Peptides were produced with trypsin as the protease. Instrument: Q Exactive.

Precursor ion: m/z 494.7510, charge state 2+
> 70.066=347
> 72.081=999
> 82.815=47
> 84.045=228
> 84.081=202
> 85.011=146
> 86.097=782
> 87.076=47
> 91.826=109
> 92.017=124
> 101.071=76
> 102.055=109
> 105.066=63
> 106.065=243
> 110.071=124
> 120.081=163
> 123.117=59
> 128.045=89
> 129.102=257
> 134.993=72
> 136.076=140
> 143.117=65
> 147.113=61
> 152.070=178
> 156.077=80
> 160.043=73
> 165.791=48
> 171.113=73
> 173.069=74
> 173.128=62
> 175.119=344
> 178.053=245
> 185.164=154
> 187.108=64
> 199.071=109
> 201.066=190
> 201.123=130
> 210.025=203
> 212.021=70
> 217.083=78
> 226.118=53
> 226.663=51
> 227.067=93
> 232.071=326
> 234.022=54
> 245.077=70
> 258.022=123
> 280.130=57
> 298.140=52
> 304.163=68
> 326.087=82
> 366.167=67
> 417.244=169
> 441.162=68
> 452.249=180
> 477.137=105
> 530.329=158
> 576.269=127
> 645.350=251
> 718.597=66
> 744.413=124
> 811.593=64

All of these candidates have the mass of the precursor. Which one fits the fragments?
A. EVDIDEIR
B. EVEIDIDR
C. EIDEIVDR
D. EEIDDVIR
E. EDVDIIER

Chosen: E (EDVDIIER).

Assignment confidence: almost certain, 99%
Peak assignments:
- 72.081: V immonium
- 84.045: E-18 immonium
- 86.097: L/I immonium
- 102.055: a1
- 175.119: y1
- 217.083: a2
- 227.067: b2-18
- 245.077: b2
- 304.163: y2
- 417.244: y3
- 441.162: b4-18
- 530.329: y4
- 645.350: y5
- 744.413: y6